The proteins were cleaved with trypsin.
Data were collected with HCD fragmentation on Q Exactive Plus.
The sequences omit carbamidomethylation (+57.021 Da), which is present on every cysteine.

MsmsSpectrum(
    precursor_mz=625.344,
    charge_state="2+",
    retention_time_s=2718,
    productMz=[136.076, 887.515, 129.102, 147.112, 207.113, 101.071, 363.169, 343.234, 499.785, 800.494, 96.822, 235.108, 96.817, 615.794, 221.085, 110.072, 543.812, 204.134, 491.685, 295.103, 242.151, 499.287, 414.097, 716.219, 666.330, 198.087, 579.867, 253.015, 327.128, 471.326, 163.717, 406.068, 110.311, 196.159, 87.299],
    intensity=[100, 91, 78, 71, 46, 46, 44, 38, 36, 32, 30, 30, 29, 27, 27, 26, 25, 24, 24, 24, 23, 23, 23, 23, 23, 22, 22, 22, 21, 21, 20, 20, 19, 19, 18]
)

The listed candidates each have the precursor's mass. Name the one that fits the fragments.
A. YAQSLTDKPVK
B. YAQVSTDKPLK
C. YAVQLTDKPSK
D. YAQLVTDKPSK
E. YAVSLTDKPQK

(A)
Compare the matched b and y ions: 8 for A, 5 for B, 3 for C, 5 for D and 3 for E.

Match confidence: 99%
Peak assignments:
ion	m/z
Imm-Y	136.076
y8	887.515
y1-H2O	129.102
y1	147.112
a2	207.113
Imm-Q	101.071
b3	363.169
y3	343.234
y9-NH3++	499.785
y7	800.494
b2	235.108
y10++	543.812
y9-H2O++	499.287
y4	471.326